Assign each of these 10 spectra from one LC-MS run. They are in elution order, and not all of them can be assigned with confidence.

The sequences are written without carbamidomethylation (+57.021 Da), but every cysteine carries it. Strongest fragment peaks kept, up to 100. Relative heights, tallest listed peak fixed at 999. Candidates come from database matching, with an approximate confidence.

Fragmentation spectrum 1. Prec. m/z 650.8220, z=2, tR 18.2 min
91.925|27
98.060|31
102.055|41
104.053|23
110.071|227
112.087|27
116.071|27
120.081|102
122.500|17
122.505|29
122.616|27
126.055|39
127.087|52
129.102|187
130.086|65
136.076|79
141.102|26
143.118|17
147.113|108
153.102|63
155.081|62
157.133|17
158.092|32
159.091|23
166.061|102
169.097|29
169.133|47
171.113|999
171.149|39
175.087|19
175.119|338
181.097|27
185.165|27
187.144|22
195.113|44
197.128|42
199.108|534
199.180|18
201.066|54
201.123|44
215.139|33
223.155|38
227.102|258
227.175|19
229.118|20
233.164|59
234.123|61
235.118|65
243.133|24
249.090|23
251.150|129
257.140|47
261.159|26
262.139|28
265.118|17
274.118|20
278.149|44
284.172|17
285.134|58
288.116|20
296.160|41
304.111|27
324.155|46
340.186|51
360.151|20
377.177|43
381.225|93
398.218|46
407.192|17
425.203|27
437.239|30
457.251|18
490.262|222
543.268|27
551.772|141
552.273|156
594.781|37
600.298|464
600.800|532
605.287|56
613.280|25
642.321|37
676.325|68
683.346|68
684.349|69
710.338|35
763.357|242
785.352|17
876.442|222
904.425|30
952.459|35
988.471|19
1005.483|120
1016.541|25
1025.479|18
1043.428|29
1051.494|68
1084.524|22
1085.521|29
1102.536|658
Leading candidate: TPPELSADISDR [95%]
Precursor error: -0.9 ppm
Cleavages seen: 10 of 11
Annotated peaks:
171.11	a2
1102.54	y10
199.11	b2
600.80	y11²⁺+i
600.30	y11²⁺
175.12	y1
227.10	int(PE)
763.36	y7
490.26	y4
876.44	y8
552.27	y10²⁺+i
551.77	y10²⁺
1005.48	y9
676.33	y6
605.29	y5
340.19	int(PEL)
324.16	int(PPE)
278.15	b3-H2O
201.12	int(LS)
195.11	int(PP)
377.18	y3
296.16	b3
102.06	imm. E
215.14	int(EL-CO)
158.09	y1-NH3
437.24	int(PPEL)
1085.52	y10-H2O+i
181.10	b2-H2O
112.09	imm. R-NH3
425.20	b4
613.28	int(PELSAD)
243.13	int(EL)
1084.52	y10-H2O
360.15	y3-NH3
229.12	int(DI)
407.19	b4-H2O

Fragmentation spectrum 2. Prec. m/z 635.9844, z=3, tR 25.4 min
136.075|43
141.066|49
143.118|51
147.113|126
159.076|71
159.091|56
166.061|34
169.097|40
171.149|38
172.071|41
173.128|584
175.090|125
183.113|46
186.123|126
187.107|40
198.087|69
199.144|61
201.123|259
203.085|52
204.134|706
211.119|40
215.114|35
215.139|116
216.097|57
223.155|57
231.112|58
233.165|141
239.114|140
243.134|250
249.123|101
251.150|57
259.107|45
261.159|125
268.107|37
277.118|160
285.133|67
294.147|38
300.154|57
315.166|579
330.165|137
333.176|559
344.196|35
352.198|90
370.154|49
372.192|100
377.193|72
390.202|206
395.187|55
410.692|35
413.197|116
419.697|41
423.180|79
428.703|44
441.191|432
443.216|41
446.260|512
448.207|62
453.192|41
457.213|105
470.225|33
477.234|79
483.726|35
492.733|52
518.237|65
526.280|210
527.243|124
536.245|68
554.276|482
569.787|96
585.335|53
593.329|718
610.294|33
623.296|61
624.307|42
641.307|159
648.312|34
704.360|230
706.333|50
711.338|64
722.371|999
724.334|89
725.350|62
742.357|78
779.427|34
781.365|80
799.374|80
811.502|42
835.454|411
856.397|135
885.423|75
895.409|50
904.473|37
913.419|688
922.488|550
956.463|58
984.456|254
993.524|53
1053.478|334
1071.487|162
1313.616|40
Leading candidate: SAIPEKSNEDIEGEFLK [75%]; anything else [25%]
Annotated peaks:
722.37	y6
593.33	y5
204.13	y3²⁺
835.45	y7
1053.48	b10-H2O
704.36	y6-H2O
390.20	int(EFL)
1071.49	b10
147.11	y1
527.24	b10-H2O²⁺
372.19	int(EFL-H2O)
159.08	b2
536.25	b10²⁺
956.46	b9
300.15	int(IEG)
141.07	b2-H2O
1313.62	b12
648.31	b12-H2O²⁺
470.23	b9-NH3²⁺

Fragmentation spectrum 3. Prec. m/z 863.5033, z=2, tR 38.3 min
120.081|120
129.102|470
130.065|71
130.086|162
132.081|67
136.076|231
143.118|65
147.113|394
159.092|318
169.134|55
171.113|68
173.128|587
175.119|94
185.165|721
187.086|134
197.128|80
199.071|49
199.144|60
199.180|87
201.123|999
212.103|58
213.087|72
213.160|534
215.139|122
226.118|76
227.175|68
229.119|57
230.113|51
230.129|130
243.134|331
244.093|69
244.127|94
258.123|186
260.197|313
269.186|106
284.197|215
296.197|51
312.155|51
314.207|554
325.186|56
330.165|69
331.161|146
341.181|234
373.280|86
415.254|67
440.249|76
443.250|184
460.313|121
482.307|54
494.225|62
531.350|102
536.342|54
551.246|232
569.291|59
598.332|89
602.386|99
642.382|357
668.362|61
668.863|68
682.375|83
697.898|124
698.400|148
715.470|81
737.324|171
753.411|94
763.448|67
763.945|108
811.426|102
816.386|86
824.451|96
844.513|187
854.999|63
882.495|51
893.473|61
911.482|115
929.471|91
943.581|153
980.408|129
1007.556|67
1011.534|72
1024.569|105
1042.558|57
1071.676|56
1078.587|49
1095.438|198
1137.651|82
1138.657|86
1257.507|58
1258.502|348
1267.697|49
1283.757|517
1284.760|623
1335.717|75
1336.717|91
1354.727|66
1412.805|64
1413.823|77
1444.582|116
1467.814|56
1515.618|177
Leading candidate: none found

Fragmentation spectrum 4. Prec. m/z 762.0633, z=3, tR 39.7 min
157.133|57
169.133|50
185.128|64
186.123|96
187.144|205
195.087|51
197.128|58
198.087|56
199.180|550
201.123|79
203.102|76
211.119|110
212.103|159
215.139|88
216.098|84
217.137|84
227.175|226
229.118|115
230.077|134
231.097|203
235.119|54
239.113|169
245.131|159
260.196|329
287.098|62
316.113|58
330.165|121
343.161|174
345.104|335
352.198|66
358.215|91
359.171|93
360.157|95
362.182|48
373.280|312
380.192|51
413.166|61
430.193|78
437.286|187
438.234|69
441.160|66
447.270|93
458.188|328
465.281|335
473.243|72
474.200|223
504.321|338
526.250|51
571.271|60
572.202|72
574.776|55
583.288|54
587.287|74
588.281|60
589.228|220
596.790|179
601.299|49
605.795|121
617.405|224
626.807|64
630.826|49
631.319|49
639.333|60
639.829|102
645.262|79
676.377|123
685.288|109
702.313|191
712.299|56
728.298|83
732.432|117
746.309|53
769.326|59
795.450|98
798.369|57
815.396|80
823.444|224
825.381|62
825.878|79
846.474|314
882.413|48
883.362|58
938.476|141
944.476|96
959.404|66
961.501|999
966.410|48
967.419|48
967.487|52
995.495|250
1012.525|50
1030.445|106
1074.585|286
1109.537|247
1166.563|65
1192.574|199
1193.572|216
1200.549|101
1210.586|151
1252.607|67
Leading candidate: no reliable match

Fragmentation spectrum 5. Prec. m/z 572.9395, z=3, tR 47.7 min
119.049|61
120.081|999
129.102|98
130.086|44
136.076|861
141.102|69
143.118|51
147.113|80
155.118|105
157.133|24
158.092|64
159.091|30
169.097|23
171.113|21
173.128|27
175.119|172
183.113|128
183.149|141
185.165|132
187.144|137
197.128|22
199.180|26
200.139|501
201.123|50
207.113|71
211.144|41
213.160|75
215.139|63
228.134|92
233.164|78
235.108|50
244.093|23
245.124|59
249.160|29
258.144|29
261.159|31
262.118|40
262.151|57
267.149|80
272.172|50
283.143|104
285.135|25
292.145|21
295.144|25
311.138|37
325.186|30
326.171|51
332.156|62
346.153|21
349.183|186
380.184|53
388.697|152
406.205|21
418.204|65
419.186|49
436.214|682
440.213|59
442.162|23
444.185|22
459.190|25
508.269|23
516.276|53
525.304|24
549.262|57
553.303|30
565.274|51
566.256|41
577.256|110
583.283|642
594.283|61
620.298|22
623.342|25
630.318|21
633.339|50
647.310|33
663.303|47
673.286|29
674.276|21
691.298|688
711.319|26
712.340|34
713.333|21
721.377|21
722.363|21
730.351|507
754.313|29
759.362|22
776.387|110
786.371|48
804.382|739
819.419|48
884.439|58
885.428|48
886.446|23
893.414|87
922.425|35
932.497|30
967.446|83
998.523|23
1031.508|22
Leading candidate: none found

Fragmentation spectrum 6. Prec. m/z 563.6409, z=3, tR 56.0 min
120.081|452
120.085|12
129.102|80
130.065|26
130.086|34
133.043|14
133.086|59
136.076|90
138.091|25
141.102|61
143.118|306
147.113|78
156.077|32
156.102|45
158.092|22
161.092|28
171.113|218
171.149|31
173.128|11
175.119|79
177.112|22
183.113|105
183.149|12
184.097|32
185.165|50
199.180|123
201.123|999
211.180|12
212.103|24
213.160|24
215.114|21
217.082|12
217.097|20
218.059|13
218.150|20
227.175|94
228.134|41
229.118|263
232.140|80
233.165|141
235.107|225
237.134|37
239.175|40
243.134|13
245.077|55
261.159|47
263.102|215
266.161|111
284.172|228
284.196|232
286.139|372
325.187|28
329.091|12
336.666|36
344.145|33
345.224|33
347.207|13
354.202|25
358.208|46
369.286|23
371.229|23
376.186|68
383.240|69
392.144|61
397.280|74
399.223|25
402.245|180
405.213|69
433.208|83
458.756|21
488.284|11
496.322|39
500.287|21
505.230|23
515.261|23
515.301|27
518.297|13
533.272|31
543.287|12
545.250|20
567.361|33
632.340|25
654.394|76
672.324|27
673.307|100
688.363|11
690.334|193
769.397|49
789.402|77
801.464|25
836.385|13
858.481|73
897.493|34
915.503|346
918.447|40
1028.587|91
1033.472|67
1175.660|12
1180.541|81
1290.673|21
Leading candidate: unassigned

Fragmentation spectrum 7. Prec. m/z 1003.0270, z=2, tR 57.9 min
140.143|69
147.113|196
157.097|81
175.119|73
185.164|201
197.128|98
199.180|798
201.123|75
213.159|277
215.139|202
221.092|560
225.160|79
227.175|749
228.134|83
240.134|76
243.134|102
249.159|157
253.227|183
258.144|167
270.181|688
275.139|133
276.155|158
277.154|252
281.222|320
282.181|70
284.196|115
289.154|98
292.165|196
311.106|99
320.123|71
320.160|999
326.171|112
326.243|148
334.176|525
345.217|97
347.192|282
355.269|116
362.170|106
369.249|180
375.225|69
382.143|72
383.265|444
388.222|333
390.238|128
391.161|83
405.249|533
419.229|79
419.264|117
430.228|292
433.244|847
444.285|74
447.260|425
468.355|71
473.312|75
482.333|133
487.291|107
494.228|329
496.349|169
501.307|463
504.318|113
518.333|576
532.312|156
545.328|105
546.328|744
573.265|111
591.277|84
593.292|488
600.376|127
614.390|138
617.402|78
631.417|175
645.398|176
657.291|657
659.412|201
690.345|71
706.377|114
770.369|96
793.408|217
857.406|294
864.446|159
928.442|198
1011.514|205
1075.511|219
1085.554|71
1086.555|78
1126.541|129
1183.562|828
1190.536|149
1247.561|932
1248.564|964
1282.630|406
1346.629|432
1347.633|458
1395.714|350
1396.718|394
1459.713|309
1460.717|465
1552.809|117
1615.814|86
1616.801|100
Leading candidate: LLYGVLVGDFASIYM[Oxidation]AEK [99%]
Precursor error: +5.8 ppm
Cleavages seen: 16 of 17
Annotated peaks:
320.16	int(YGV)
1248.56	y11+i
1247.56	y11
433.24	int(LYGV)
1183.56	y11-CH4SO
199.18	a2
227.18	b2
546.33	b5
270.18	int(GVL)
657.29	y5
518.33	a5
334.18	int(LYG)
593.29	y5-CH4SO
1460.72	y13+i
1347.63	y12+i
1346.63	y12
447.26	b4
1282.63	y12-CH4SO
1396.72	y13-CH4SO+i
1395.71	y13-CH4SO
494.23	y4
1459.71	y13
857.41	y7
430.23	y4-CH4SO
347.19	y3
1075.51	y9
793.41	y7-CH4SO
1011.51	y9-CH4SO
659.41	b6
928.44	y8
147.11	y1
369.25	int(GVLV)
631.42	a6
258.14	y2-H2O
864.45	y8-CH4SO
276.16	y2
1190.54	y10
1126.54	y10-CH4SO
390.24	b3
419.26	a4
706.38	y6-CH4SO
770.37	y6
1615.81	y15
391.16	int(GDFA)
419.23	int(FASI)
382.14	int(YM[Oxidation]A)
320.12	int(GDF)

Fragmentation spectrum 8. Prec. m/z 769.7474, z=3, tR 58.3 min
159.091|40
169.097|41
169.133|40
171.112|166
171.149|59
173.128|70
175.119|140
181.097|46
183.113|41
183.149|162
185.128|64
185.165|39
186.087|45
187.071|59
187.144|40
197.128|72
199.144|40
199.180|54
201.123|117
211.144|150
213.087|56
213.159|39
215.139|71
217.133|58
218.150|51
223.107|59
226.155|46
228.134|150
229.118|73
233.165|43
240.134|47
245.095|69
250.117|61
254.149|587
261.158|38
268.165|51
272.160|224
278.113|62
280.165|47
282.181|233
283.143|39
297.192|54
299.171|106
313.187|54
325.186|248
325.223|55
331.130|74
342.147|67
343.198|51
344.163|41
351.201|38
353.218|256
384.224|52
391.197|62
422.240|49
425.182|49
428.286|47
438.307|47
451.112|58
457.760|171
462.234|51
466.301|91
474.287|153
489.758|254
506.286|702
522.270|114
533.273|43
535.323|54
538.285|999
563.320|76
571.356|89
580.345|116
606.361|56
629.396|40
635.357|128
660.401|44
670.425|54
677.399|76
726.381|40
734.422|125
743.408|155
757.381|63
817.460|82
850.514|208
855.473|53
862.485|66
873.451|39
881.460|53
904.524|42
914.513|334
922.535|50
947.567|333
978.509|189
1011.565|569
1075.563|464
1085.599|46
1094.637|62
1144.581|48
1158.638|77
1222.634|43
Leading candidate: GLTAPLAALNYFPPM[Oxidation]VISM[Oxidation]IR [99%]
Precursor error: +1.6 ppm
Cleavages seen: 12 of 20
Annotated peaks:
538.29	y9²⁺
506.29	y9-CH4SO²⁺
254.15	b3-H2O
1011.57	y9-CH4SO
1075.56	y9
914.51	y8-CH4SO
353.22	int(APLA)
489.76	y8²⁺
325.19	b4-H2O
282.18	int(APL)
272.16	b3
978.51	y8
457.76	y8-CH4SO²⁺
171.11	b2
175.12	y1
635.36	y5
734.42	y6
580.35	int(PLAALN)
522.27	y4
299.17	int(ALN)
466.30	int(PLAAL)
571.36	y5-CH4SO
817.46	y7-CH4SO
1158.64	y10-CH4SO
677.40	b8-H2O
342.15	int(PPM[Oxidation])
391.20	int(LNY)
606.36	b7-H2O
670.43	y6-CH4SO
535.32	b6-H2O
881.46	y7
462.23	int(ALNY)
343.20	b4
922.54	b10
422.24	b5-H2O
425.18	int(NYF)
1085.60	b11
1222.63	y10
904.52	b10-H2O
344.16	int(PM[Oxidation]V)

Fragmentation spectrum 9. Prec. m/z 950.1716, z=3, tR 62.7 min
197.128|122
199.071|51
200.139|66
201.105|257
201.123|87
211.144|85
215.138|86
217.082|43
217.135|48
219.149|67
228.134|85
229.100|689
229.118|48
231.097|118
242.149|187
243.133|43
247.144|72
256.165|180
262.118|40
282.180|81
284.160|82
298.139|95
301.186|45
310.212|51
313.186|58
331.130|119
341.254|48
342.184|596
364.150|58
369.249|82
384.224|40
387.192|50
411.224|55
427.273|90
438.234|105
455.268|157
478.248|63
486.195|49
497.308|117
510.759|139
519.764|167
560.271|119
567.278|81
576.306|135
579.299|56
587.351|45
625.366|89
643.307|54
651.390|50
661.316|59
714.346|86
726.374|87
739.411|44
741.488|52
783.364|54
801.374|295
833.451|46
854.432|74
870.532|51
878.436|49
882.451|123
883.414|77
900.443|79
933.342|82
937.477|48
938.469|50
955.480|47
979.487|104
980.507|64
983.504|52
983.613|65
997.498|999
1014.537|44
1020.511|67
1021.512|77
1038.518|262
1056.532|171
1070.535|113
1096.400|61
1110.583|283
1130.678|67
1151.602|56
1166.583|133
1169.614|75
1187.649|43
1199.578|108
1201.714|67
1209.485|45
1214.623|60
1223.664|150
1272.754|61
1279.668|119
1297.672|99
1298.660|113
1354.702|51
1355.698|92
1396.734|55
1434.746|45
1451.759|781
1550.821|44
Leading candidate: not identified

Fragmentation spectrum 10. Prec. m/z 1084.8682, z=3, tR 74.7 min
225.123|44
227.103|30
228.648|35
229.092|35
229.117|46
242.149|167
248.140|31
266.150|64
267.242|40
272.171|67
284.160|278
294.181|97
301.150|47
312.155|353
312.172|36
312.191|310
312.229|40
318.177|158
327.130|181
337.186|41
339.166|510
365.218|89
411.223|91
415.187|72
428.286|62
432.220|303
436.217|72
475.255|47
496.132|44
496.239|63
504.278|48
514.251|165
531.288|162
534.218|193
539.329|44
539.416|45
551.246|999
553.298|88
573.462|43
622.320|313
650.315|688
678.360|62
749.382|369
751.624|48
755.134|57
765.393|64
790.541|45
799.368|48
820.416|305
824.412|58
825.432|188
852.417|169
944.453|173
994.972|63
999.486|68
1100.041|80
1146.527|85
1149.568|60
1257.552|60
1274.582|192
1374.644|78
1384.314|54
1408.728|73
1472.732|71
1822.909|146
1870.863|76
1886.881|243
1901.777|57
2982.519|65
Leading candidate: not identified

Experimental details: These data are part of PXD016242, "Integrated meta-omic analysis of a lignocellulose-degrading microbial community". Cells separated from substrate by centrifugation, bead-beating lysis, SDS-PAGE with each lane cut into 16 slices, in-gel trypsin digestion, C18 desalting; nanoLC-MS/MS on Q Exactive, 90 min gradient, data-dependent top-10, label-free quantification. Experimental condition: organism: SEM1b microbial consortium (Ruminiclostridium thermocellum, Coprothermobacter proteolyticus, Methanothermobacter thermautotrophicus and others); material: cells from culture; medium: spruce cellulose medium; time: 13 h. The proteins underwent trypsin digestion. Instrument: Q Exactive (fragmentation by HCD).